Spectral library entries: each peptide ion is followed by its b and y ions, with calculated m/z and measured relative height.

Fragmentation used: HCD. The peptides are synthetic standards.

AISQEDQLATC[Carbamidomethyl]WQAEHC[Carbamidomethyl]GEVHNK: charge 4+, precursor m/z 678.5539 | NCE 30
147.113[6] y1
185.128[27] b2
261.156[20] y2
394.177[4] y10^3
398.215[19] y3
497.283[5] y4
529.262[16] b5
585.916[6] y14^3
590.762[5] y10^2
654.791[17] y11^2
683.347[5] y6
747.831[68] y12^2
772.347[33] b7
827.846[60] y13^2
843.378[20] y7
878.370[100] y14^2
885.431[14] b8
913.888[62] y15^2
970.431[28] y16^2
980.437[16] y8
1091.973[7] y18^2
1156.495[16] y19^2
1180.516[14] y10

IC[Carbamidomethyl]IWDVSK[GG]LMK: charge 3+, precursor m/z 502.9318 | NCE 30
147.113[27] y1
274.122[77] b2
278.153[27] y2
360.707[13] y5^2
387.206[32] b3
391.237[19] y3
410.241[5] y6^2
560.795[10] y8^2
573.285[7] b4
617.337[3] y9^2
633.375[29] y4
688.312[45] b5
697.352[10] y10^2
720.407[100] y5
787.381[4] b6
819.476[17] y6
934.503[36] y7
1120.582[29] y8

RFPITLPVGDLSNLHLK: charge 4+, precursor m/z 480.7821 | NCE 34
147.113[14] y1
201.118[12] b3^2
260.197[14] y2
304.177[47] b2
308.184[4] b5^2
397.256[22] y3
398.228[28] y11^3
401.230[4] b3
412.753[8] y7^2
413.253[3] b7^2
470.267[3] y8^2
498.777[13] y9^2
510.340[11] y4
514.314[43] b4
548.311[9] y10^2
548.811[5] b10^2
554.310[3] b15^3
596.838[50] y11^2
615.361[100] b5
624.383[14] y5
653.380[3] y12^2
711.415[32] y6
728.445[36] b6
824.499[16] y7
825.498[7] b7
939.526[7] y8
996.547[71] y9
1095.616[18] y10
1096.615[9] b10
1192.668[3] y11

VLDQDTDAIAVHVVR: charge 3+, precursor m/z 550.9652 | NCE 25
175.119[1] y1
213.160[19] b2
274.187[2] y2
328.187[2] b3
373.256[4] y3
432.774[1] y8^2
490.288[4] y9^2
510.315[10] y4
540.812[8] y10^2
598.325[16] y11^2
609.383[6] y5
662.354[15] y12^2
680.420[14] y6
719.868[100] y13^2
776.410[25] y14^2
793.504[4] y7
864.541[4] y8
979.568[2] y9
1080.616[2] y10
1195.643[5] y11

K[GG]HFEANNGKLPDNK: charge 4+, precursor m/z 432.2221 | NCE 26
147.113[9] y1
190.606[3] b2^2
237.121[6] y4^2
261.156[100] y2
264.140[2] b3^2
293.663[6] y5^2
328.661[2] b4^2
357.524[1] y10^3
357.711[2] y6^2
364.180[2] b5^2
376.183[4] y3
380.204[7] b2
386.222[6] y7^2
443.243[9] y8^2
449.561[13] y12^3
473.235[70] y4
478.223[8] b7^2
489.244[6] b12^3
495.248[47] y13^3
500.265[9] y9^2
506.733[3] b8^2
527.273[5] b3
535.783[21] y10^2
586.320[33] y5
600.304[20] y11^2
627.323[7] b10^2
656.315[3] b4
673.839[40] y12^2
714.414[3] y6
727.352[5] b5
733.363[4] b12^2
742.368[22] y13^2
771.436[4] y7
841.395[3] b6
885.479[2] y8
955.438[3] b7
1012.460[2] b8

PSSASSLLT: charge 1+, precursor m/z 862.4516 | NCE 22
272.124[2] b3
343.161[12] b4
430.193[18] b5
517.225[14] b6
520.298[3] y5
591.335[2] y6
630.309[66] b7
678.367[3] y7
743.393[100] b8

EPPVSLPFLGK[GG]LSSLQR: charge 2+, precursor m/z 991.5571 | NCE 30
175.119[5] y1
227.103[7] b2
303.178[2] y2
324.155[3] b3
416.262[2] y3
423.224[3] b4
503.294[5] y4
510.256[4] b5
558.330[2] y9^2
590.326[10] y5
623.340[23] b6
680.391[30] y11^2
703.410[9] y6
736.933[5] y12^2
780.449[2] y13^2
878.509[6] y15^2
927.036[16] y16^2
945.548[4] y7
980.545[2] b9
1002.569[31] y8
1115.653[12] y9
1262.722[7] y10
1359.774[100] y11
1472.858[9] y12
1559.890[9] y13
1658.959[2] y14
1756.012[7] y15

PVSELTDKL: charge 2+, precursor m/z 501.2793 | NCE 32
132.102[50] y1
197.128[66] b2
260.197[42] y2
284.160[14] b3
375.224[16] y3
413.203[34] b4
476.271[30] y4
526.287[10] b5
589.356[19] y5
718.398[5] y6
742.362[16] b7
805.430[100] y7
870.457[8] b8
904.499[36] y8

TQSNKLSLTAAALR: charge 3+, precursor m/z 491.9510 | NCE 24
175.119[5] y1
230.114[35] b2
251.161[5] y5^2
288.203[6] y2
301.685[13] y6^2
317.146[2] b3
358.227[2] y7^2
359.240[21] y3
380.203[4] b7^2
430.277[55] y4
436.745[7] b8^2
487.269[9] b9^2
501.314[60] y5
522.332[4] y10^2
522.788[2] b10^2
558.306[5] b11^2
559.283[4] b5
579.354[4] y11^2
602.362[61] y6
622.870[100] y12^2
672.367[8] b6
686.899[5] y13^2
715.446[12] y7
759.400[16] b7
802.478[18] y8
872.484[15] b8
915.562[8] y9
973.531[2] b9

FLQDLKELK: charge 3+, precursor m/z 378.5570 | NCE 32
147.113[88] y1
260.197[99] y2
261.160[17] b2
315.713[37] y5^2
389.239[53] y3
437.256[14] y7^2
517.334[95] y4
630.419[36] y5
745.445[100] y6
873.504[17] y7

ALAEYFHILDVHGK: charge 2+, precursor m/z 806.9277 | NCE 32
147.113[11] y1
185.128[82] b2
204.134[72] y2
256.166[52] b3
341.193[75] y3
385.208[43] b4
440.262[81] y4
459.761[31] y8^2
533.296[11] y9^2
548.271[19] b5
555.289[38] y5
614.827[26] y10^2
668.373[57] y6
679.349[19] y11^2
695.340[16] b6
705.364[12] b12^2
714.867[49] y12^2
733.875[9] b13^2
771.409[15] y13^2
781.457[67] y7
832.399[59] b7
918.516[100] y8
945.483[41] b8
1058.567[19] b9
1065.584[72] y9
1173.594[89] b10
1228.647[44] y10
1272.662[46] b11
1357.690[19] y11
1409.721[7] b12
1428.727[30] y12

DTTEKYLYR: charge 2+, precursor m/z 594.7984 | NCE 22
175.119[14] y1
217.082[11] b2
318.130[3] b3
338.182[10] y2
371.716[5] y5^2
436.237[6] y6^2
447.172[11] b4
451.266[13] y3
486.761[58] y7^2
537.285[100] y8^2
575.267[2] b5
614.330[53] y4
738.330[7] b6
742.425[31] y5
851.415[5] b7
871.467[18] y6
972.515[12] y7
1014.478[4] b8

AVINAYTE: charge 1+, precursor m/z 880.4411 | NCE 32
148.060[5] y1
171.113[44] b2
249.108[37] y2
284.197[31] b3
398.240[53] b4
412.171[16] y3
469.277[100] b5
483.209[3] y4
597.251[2] y5
632.340[10] b6
710.336[2] y6
733.388[3] b7